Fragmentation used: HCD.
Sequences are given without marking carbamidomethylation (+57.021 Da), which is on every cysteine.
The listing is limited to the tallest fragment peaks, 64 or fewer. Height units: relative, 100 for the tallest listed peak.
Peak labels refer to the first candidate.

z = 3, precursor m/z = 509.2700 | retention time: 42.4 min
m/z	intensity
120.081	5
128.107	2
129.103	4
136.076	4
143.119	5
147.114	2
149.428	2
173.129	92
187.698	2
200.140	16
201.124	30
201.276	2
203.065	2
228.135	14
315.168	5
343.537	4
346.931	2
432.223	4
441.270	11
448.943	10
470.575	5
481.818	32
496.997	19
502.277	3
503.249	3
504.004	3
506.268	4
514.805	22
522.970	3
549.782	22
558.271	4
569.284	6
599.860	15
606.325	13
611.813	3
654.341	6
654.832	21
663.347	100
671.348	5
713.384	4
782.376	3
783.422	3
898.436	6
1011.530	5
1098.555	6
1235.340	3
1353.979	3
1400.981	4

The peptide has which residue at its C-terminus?
Lysine [K].

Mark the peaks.
147.114	y1 +K
432.223	y4 +NNG
569.284	y5 +H
783.422	y7 +LT
898.436	y8 +D
1011.530	y9 +L
506.268	y9^2
1098.555	y10 +S
549.782	y10^2
606.325	y11^2 +L
663.347	y12^2 +N
201.124	b2 +TV
315.168	b3 +N
129.103	y1-H2O
654.341	y12-H2O^2
654.832	y12-NH3^2
173.129	a2
200.140	int(NL-CO)
228.135	int(NL)

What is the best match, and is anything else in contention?
TVNLSLDLTHNNGK - confident, 99%

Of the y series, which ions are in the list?
y1, y4, y5, y7, y8, y9, y10, y11 and y12.

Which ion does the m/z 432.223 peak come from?
Peak at m/z 432.223, assigned y4: the last 4 residues (NNGK), charge 1+.